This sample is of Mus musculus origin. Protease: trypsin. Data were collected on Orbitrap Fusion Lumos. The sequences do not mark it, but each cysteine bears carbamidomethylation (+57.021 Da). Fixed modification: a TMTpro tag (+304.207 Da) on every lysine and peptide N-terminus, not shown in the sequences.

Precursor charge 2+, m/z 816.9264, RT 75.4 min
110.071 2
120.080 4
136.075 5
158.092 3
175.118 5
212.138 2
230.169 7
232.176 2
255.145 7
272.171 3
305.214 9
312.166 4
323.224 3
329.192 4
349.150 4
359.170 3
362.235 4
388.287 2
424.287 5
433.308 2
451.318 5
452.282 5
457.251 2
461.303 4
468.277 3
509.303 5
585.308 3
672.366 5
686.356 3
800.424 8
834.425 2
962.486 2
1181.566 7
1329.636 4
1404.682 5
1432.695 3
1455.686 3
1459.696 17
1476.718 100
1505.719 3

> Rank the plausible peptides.
#1 FGYQFTQQGPR | 0.99

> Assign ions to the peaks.
175.118 is y1 | 272.171 is y2 | 329.192 is y3 | 457.251 is y4 | 585.308 is y5 | 686.356 is y6 | 1181.566 is y10 | 452.282 is b1 | 509.303 is b2 | 672.366 is b3 | 800.424 is b4 | 158.092 is y1-NH3 | 255.145 is y2-NH3 | 312.166 is y3-NH3 | 424.287 is a1 | 349.150 is int(GYQ) | 120.080 is immonium F | 136.075 is immonium Y | 305.214 is tag ion

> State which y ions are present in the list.
y1, y2, y3, y4, y5, y6 and y10.

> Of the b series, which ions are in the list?
b1, b2, b3 and b4.